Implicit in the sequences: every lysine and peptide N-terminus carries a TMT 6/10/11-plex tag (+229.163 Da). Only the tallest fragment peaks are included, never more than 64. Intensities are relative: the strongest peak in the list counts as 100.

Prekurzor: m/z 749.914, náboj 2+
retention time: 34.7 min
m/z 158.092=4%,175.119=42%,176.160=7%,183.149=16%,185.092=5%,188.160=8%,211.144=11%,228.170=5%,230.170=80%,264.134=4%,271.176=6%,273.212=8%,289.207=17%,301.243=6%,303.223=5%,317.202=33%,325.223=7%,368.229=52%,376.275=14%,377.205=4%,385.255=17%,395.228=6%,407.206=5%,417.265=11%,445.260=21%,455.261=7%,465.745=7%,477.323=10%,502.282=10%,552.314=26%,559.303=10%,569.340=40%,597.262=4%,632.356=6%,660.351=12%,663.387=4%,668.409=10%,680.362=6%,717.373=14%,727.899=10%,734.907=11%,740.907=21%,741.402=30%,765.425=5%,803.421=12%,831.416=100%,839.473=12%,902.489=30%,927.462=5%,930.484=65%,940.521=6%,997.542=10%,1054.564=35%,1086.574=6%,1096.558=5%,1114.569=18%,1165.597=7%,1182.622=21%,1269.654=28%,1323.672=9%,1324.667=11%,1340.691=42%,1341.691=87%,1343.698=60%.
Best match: SQGGTGNVPSPIR [firm]
PTMs: only the fixed ones | Calculated mass: 1497.8102 Da | Share of listed intensity explained: 70% | Backbone bonds with an ion: 10 of 12 | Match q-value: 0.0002 | Measured neutral mass: 1497.813 Da | Order not fixed by the main ion series: P9-S10, P11-I12
Ions assigned: y1 (175.12) | y3 (385.26) | y5 (569.34) | y6 (668.41) | y8 (839.47) | y9 (940.52) | y10 (997.54) | y11 (1054.56) | y12 (1182.62) | b1 (317.20) | b2 (445.26) | b3 (502.28) | b4 (559.30) | b5 (660.35) | b6 (717.37) | b7 (831.42) | b8 (930.48) | b10 (1114.57) | y1-NH3 (158.09) | y2-NH3 (271.18) | y3-NH3 (368.23) | y4-NH3 (455.26) | y5-NH3 (552.31) | y7-NH3 (765.43) | y12-NH3 (1165.60) | b10-H2O (1096.56) | a1 (289.21) | a2 (417.27) | a5 (632.36) | a7 (803.42) | a8 (902.49) | a10 (1086.57) | prec-H2O^2+ (740.91) | prec-NH3^2+ (741.40) | int. PI-CO (183.15) | int. PS (185.09) | int. PI (211.14) | int. PSPI (395.23) | tag ion (230.17)

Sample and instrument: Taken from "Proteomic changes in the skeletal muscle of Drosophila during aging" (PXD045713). Taxon: Drosophila melanogaster. Sample conditions: run type: fraction series; strain: w1118; material: thorax (skeletal muscle), male; mixed conditions: age 1 week and 8 weeks; fraction: 10. Proteins were digested with trypsin. Fragmentation by HCD; spectra measured on Orbitrap Fusion.